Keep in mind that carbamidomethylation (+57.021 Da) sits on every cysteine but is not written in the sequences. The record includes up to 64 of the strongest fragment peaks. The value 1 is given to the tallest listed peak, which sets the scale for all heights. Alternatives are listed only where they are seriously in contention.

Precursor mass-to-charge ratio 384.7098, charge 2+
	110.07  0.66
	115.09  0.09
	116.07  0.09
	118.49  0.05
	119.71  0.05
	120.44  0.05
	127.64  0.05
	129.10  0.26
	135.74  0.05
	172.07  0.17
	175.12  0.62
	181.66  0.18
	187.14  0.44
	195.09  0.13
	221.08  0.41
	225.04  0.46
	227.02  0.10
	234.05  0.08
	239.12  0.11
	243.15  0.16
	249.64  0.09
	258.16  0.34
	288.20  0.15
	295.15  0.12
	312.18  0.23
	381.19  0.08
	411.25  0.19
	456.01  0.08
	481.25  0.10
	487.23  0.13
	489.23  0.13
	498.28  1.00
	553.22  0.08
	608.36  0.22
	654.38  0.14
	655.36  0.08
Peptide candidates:
1. GGGVSVHR - 0.99
Modified residues: none; Chemical formula: C31H53N13O10; Error: +1.6 ppm; Share of listed intensity explained: 45%; Source protein: Bifunctional (p)ppGpp synthase/hydrolase RelA (relA, P9WHG9); Precursor neutral mass: 767.405 Da; Order taken from the database: none
Fragment assignments:
y4 498.28
immonium H 110.07
y1 175.12
y2 312.18
y3 411.25
b3 172.07
y6 654.38
y2-17 295.15
y4-17 481.25
y4^2 249.64

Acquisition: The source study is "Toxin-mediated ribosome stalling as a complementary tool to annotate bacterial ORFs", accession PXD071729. This sample is of Mycobacterium tuberculosis H37Rv origin. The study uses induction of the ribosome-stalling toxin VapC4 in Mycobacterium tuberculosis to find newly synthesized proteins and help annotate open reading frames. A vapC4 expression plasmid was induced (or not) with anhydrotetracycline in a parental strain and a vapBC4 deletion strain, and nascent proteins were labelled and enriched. Proteolytic enzyme: trypsin. Instrument: Orbitrap Eclipse.